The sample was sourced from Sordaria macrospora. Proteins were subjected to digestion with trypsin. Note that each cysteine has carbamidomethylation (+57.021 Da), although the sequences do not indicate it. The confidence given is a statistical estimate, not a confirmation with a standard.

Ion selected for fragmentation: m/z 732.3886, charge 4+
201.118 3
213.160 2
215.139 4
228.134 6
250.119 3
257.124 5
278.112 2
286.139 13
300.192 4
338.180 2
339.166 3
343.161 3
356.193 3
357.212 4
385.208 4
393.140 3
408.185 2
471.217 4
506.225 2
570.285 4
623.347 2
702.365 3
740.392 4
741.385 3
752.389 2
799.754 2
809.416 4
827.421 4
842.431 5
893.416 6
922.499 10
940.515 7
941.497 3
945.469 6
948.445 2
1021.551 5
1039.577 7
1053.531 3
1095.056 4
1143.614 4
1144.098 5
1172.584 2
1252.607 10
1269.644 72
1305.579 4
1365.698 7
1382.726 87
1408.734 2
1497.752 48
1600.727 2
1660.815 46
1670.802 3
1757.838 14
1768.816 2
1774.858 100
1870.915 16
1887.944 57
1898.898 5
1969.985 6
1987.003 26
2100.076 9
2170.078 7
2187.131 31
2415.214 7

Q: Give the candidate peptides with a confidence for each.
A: GIDVQQVSLVINYDLPANRENYIHR (very strong)

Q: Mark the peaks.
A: {"702.365": "y5", "1172.584": "y9", "1269.644": "y10", "1382.726": "y11", "1497.752": "y12", "1660.815": "y13", "1774.858": "y14", "1887.944": "y15", "1987.003": "y16", "2100.076": "y17", "2187.131": "y18", "1143.614": "y19 2+", "286.139": "b3", "385.208": "b4", "740.392": "b7", "827.421": "b8", "940.515": "b9", "1039.577": "b10", "1252.607": "y10-NH3", "1365.698": "y11-NH3", "1757.838": "y14-NH3", "1870.915": "y15-NH3", "1969.985": "y16-NH3", "2170.078": "y18-NH3", "809.416": "b8-H2O", "922.499": "b9-H2O", "357.212": "a4", "213.160": "LV internal", "228.134": "VQ internal", "250.119": "NY-CO internal", "257.124": "QQ internal", "278.112": "NY internal", "300.192": "VSL internal", "343.161": "DVQ internal", "356.193": "VQQ internal", "393.140": "NYD internal", "471.217": "DVQQ internal", "506.225": "INYD internal"}

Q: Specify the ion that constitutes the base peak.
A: m/z 1774.858, ion y14, the last 14 residues (NYDLPANRENYIHR), charge 1+.

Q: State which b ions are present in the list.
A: b3, b4, b7, b8, b9 and b10.